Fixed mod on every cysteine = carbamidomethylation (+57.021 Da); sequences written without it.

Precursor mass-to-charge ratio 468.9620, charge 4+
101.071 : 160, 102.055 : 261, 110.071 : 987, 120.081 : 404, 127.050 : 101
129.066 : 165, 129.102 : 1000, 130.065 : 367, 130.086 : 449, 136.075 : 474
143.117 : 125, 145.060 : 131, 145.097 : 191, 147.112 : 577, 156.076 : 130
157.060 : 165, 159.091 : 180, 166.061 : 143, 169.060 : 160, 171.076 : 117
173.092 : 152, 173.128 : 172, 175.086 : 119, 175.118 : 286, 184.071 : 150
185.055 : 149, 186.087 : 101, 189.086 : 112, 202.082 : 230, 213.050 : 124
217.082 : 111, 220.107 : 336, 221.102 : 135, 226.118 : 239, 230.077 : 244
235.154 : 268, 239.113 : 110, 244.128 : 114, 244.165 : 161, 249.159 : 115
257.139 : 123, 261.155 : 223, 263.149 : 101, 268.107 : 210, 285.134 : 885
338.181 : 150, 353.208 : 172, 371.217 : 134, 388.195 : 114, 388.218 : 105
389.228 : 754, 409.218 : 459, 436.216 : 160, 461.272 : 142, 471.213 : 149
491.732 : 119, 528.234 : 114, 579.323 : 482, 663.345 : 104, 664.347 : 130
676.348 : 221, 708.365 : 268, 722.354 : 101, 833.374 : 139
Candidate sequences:
1) FHWGSSDGQGSEHTVNK (90%)
Modifications: none | Elemental formula: C80H113N25O28 | Theoretical neutral mass: 1871.8187 Da | Precursor mass error: +0.1 ppm | Neutral mass: 1871.819 Da | Cleavage: one end was not made by the enzyme | Residues the ladder does not order: F1-H2, S5-Q9, G10-H13, T14-V15
Interpreted peaks: 101.071 imm. Q, 102.055 imm. E, 110.071 imm. H, 120.081 imm. F, 129.102 y1-H2O+, 130.086 y1-NH3+, 147.112 y1+, 159.091 imm. W, 244.128 y2-NH3+, 257.139 a2+, 261.155 y2+, 285.134 b2+, 338.181 int HTV, 436.216 y8++, 461.272 y4+, 471.213 b3+, 491.732 y9-NH3++, 528.234 b4+

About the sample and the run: The sample was sourced from Rattus norvegicus. Conditions of this sample: method: nanoLC-MS/MS, data-dependent acquisition, label-free. Enzyme used for proteolysis: trypsin.